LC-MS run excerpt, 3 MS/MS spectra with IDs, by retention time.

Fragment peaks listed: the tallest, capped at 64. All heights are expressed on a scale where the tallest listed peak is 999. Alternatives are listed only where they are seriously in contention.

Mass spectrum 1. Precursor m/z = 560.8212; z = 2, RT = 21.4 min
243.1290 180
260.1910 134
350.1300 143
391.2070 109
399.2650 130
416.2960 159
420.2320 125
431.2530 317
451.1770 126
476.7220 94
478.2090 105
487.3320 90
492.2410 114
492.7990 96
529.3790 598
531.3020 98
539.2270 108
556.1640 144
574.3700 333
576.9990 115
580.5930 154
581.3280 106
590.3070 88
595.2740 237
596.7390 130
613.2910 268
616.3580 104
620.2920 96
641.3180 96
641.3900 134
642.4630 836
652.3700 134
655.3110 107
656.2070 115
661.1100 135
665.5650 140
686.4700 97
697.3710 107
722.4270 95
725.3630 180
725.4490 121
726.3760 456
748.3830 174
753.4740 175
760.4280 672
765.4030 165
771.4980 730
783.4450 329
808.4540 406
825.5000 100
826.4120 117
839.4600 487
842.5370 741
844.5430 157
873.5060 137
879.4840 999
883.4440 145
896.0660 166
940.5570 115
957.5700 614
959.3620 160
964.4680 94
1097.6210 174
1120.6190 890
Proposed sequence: YDAEIILKR
Chance of being right: 95%
Elemental formula: C51H85N13O15 | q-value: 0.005 | From protein: Chloride channel CLIC-like protein 1 (CLCC1, Q96S66) | Residues: 123-131 | Taxon: Homo sapiens
Explained peaks: 416.2960 y(3); 529.3790 y(4); 642.4630 y(5); 771.4980 y(6); 842.5370 y(7); 957.5700 y(8); 350.1300 b(3); 399.2650 y(3)-NH3; 825.5000 y(7)-NH3; 940.5570 y(8)-NH3; 1120.6190 precursor

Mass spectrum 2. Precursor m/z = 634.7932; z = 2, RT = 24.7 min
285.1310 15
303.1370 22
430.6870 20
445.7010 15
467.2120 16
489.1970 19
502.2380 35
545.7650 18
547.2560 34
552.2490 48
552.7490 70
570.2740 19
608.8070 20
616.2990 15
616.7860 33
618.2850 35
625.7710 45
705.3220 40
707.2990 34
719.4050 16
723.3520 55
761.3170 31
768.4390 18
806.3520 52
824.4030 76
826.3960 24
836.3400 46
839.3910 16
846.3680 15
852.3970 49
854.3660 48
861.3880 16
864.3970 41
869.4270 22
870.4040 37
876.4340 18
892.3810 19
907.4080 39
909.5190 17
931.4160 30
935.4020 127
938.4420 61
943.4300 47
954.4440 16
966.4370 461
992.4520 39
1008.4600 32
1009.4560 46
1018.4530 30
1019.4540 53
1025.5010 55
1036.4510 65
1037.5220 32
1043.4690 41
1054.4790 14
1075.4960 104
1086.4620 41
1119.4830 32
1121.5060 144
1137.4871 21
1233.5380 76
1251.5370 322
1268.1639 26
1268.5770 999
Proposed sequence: NEFRASFNHF
Chance of being right: 95%
Elemental formula: C58H77N17O16 | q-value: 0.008
Explained peaks: 303.1370 y(2); 1025.5010 y(8); 547.2560 b(4); 618.2850 b(5); 705.3220 b(6); 852.3970 b(7); 966.4370 b(8); 552.2490 b(9)^2+; 285.1310 y(2)-H2O; 861.3880 y(7)-NH3; 1008.4600 y(8)-NH3; 1137.4871 y(9)-NH3; 1086.4620 b(9)-NH3; 824.4030 a(7); 938.4420 a(8); 625.7710 precursor-H2O^2+; 1268.5770 precursor

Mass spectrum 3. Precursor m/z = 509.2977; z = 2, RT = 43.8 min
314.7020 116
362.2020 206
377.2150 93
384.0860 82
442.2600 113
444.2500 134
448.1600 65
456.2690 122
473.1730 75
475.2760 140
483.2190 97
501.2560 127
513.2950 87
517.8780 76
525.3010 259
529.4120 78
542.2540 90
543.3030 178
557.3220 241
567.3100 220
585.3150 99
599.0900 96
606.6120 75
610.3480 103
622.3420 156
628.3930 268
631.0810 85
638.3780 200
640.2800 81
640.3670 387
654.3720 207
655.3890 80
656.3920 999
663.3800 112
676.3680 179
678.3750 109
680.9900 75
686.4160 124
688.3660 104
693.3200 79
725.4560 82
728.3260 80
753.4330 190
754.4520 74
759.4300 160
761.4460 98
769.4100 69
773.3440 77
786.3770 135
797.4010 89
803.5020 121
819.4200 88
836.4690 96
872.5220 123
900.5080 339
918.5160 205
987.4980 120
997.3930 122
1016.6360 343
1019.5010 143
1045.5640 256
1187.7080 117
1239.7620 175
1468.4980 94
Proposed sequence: VDKTVLPFV
Chance of being right: 95%
Elemental formula: C49H80N10O13 | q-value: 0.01
Explained peaks: 362.2020 y(3); 475.2760 y(4); 803.5020 y(7); 918.5160 y(8); 444.2500 b(4); 543.3030 b(5); 656.3920 b(6); 753.4330 b(7); 377.2150 b(7)^2+; 900.5080 b(8); 525.3010 b(5)-H2O; 638.3780 b(6)-H2O; 442.2600 b(8)-NH3^2+; 628.3930 a(6); 872.5220 a(8)

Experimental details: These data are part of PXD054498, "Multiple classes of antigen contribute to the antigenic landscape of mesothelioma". Source species: Homo sapiens. Experimental condition: material: pleural effusion cells; clinical group: epithelioid malignant pleural mesothelioma; extract: HLA class I peptides (W6/32 immunoprecipitation). The peptides were analyzed without enzymatic digestion. Instrument = Bruker Daltonics timsTOF series.